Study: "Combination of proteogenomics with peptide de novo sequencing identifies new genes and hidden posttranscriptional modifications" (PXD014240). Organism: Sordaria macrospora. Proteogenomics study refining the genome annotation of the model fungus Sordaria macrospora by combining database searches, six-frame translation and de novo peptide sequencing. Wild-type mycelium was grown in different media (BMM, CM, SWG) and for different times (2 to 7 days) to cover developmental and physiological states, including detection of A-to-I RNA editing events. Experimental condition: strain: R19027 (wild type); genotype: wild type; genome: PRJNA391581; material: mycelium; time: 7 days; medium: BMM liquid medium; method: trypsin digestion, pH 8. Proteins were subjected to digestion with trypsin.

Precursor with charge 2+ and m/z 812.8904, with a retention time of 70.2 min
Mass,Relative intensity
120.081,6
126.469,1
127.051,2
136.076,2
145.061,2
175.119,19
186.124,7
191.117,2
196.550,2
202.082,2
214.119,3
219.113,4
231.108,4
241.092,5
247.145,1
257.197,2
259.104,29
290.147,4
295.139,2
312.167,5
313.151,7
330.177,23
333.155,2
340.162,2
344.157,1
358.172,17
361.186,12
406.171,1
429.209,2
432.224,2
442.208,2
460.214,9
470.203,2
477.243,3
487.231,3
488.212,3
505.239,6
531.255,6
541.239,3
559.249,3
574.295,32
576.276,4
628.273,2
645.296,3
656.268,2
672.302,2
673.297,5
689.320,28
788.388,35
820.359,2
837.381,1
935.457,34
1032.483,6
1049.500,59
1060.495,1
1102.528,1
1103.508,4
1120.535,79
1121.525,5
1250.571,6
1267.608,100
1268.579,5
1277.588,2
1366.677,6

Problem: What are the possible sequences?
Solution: GSNVFANFVDNVADR (almost certain)

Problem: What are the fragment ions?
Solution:
175.119  y1
290.147  y2
361.186  y3
574.295  y5
689.320  y6
788.388  y7
935.457  y8
1049.500  y9
1120.535  y10
1267.608  y11
1366.677  y12
145.061  b2
259.104  b3
358.172  b4
505.239  b5
576.276  b6
837.381  b8
344.157  y3-NH3
1032.483  y9-NH3
1102.528  y10-H2O
1103.508  y10-NH3
1250.571  y11-NH3
127.051  b2-H2O
241.092  b3-H2O
340.162  b4-H2O
487.231  b5-H2O
488.212  b5-NH3
559.249  b6-NH3
672.302  b7-H2O
673.297  b7-NH3
820.359  b8-NH3
231.108  a3
330.177  a4
477.243  a5
186.124  int NV-CO
191.117  int FA-CO
202.082  int SN
214.119  int NV
219.113  int FA
247.145  int VF
333.155  int FAN
432.224  int NVFA
120.081  F immonium

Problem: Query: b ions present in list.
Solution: b2, b3, b4, b5, b6 and b8.